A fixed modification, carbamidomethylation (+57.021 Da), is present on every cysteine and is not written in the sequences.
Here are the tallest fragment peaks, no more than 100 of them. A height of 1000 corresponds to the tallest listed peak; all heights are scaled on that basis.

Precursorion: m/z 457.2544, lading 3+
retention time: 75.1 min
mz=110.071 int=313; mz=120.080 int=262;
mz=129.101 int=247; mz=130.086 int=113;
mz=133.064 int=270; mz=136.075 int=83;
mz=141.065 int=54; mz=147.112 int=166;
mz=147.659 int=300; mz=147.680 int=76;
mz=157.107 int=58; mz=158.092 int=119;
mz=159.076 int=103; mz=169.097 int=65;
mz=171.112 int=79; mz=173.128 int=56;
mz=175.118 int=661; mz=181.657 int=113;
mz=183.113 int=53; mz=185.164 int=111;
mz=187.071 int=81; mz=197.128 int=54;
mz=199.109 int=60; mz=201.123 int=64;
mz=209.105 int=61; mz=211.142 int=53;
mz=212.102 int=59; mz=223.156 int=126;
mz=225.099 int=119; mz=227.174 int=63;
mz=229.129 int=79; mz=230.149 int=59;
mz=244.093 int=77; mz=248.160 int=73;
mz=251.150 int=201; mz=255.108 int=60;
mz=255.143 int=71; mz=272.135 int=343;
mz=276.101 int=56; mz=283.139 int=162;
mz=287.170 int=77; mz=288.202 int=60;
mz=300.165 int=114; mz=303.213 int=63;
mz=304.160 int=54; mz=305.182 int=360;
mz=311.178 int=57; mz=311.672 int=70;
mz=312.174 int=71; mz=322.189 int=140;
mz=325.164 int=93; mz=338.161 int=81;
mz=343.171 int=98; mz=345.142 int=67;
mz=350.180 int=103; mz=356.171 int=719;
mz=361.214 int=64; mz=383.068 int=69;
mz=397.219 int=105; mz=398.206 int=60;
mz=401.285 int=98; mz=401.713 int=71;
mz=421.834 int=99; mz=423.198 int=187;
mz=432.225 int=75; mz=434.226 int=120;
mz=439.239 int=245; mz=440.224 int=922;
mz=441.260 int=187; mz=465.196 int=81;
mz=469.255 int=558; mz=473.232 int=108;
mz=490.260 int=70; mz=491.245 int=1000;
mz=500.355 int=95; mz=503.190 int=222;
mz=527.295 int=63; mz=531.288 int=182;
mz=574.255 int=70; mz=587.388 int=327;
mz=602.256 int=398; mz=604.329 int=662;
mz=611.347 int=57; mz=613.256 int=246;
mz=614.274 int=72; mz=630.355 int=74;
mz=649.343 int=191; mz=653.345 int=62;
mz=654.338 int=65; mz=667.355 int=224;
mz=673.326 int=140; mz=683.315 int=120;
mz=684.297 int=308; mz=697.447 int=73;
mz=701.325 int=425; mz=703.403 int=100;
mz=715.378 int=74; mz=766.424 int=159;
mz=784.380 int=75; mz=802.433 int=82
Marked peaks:
* 147.112 = y1 +K
* 248.160 = y2 +T
* 305.182 = y3 +G
* 434.226 = y4 +E
* 491.245 = y5 +G
* 604.329 = y6 +L
* 703.403 = y7 +V
* 356.171 = b3 +FAH
* 469.255 = b4 +L
* 667.355 = b6 +PT
* 766.424 = b7 +V
* 129.101 = y1-H2O
* 130.086 = y1-NH3
* 230.149 = y2-H2O
* 287.170 = y3-H2O
* 209.105 = y4-NH3++
* 473.232 = y5-H2O
* 338.161 = b3-H2O
* 649.343 = b6-H2O
* 441.260 = a4
* 244.093 = int(GEG)
* 322.189 = int(AHL)
* 345.142 = int(GEGT)
* 110.071 = immonium H
* 120.080 = immonium F
Best hit: FAHLPTVLGEGTK (0.99)
Mods: none
Theoretical neutral mass: 1368.7402 Da
Precursor mass error: +0.9 ppm
Share of listed intensity explained: 38%
Source protein: Glutamate--tRNA ligase (gltX, P9WFV9)
Residues: 244-256

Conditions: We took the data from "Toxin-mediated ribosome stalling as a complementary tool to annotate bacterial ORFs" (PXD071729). Species: Mycobacterium tuberculosis H37Rv. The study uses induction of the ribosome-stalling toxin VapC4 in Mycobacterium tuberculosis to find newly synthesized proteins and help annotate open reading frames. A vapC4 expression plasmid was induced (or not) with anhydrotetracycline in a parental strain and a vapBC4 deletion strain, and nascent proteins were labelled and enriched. The protease here was trypsin. Data acquired on Orbitrap Eclipse.